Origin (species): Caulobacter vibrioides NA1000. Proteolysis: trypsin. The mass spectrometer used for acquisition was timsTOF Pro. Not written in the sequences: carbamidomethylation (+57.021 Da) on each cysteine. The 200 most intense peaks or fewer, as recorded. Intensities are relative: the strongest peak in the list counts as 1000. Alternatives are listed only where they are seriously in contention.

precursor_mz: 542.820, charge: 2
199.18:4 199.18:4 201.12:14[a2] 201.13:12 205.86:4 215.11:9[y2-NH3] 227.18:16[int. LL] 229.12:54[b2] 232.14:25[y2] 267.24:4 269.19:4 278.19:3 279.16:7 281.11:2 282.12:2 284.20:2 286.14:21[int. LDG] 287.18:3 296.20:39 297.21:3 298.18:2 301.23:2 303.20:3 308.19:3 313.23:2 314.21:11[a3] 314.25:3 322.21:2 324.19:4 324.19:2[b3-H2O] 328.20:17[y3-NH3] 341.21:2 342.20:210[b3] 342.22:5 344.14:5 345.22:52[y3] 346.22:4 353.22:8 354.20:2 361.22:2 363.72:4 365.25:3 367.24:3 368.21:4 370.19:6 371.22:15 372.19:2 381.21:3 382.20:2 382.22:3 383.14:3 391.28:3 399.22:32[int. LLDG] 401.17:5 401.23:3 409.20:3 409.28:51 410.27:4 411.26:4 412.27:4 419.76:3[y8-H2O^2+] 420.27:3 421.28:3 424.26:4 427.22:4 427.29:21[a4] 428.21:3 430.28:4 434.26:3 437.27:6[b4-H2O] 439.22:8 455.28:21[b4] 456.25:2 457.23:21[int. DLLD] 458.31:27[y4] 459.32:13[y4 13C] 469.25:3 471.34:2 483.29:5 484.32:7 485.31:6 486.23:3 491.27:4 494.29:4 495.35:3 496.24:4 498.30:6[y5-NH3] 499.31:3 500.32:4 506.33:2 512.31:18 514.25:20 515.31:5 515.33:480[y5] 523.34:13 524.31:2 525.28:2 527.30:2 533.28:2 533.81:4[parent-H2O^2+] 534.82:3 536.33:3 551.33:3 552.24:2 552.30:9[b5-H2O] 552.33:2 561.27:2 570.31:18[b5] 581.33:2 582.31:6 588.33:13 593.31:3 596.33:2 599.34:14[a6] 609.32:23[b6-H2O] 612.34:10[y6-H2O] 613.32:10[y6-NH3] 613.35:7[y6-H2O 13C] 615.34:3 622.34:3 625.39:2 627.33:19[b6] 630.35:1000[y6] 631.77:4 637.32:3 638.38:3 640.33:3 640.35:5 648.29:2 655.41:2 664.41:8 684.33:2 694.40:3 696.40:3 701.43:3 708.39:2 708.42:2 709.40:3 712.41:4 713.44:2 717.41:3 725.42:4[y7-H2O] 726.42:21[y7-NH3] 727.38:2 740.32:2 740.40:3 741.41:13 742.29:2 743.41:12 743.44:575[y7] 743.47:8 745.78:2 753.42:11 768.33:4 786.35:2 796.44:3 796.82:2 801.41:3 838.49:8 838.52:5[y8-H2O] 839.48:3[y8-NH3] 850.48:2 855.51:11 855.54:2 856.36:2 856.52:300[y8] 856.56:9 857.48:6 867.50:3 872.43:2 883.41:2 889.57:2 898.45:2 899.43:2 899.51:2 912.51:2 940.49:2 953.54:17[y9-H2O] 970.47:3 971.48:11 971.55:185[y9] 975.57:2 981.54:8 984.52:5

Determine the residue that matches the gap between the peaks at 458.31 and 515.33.
The difference is 57.02, which corresponds to glycine (G), residue mass 57.02.

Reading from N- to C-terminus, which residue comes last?
Arginine, i.e. R.

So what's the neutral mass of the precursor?
It comes to 1083.625 Da, via (m/z − 1.00728) × 2.

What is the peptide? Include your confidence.
LDLLDGLIGR 0.99

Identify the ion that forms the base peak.
Assignment for m/z 630.35: y6, i.e. the last 6 residues (DGLIGR), charge 1+.

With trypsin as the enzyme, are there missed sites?
None were missed.

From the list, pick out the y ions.
y2, y3, y4, y5, y6, y7, y8 and y9.

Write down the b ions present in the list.
b2, b3, b4, b5 and b6.